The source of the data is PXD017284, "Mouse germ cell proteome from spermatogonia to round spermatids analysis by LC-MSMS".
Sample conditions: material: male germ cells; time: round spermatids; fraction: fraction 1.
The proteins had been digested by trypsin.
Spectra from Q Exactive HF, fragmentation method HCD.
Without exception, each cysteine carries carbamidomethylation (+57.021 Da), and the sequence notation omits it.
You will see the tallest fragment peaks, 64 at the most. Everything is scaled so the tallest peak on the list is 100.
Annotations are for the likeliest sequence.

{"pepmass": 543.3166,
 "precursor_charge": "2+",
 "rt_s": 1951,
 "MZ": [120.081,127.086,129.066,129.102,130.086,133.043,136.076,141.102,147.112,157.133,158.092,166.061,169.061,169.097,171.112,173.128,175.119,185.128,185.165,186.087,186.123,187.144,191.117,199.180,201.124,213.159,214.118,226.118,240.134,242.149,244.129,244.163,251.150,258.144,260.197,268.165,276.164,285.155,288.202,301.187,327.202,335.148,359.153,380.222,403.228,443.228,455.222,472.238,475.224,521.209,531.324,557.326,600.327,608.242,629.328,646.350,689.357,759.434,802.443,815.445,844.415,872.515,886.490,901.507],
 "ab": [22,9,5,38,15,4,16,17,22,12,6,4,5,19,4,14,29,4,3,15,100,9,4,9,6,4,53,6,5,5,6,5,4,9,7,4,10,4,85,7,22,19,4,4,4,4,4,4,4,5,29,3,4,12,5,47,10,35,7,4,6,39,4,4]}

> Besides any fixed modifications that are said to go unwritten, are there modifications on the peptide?
Affirmative: deamidation on N5.

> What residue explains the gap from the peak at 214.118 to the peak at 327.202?
The difference is 113.084, which corresponds to leucine or isoleucine (L/I), residue mass 113.084.

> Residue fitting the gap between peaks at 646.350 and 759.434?
Measured gap 113.084 versus residue mass 113.084: a match to leucine or isoleucine (L/I).

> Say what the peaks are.
158.09 -> y1-NH3+, 175.12 -> y1+, 185.17 -> VL-CO internal, 186.12 -> a2+, 213.16 -> VL internal, 214.12 -> b2+, 244.13 -> N[Deamidated]K internal, 288.20 -> y2+, 327.20 -> b3+, 359.15 -> N[Deamidated]KD internal, 380.22 -> y6++, 403.23 -> y3+, 472.24 -> IN[Deamidated]KD internal, 531.32 -> y4+, 629.33 -> y5-NH3+, 646.35 -> y5+, 759.43 -> y6+, 872.52 -> y7+

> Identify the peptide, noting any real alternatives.
NVLIN[Deamidated]KDIR
ID confidence: very strong

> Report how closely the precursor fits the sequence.
The calculated m/z equals 543.3193; accordingly, the error equals -5.0 ppm.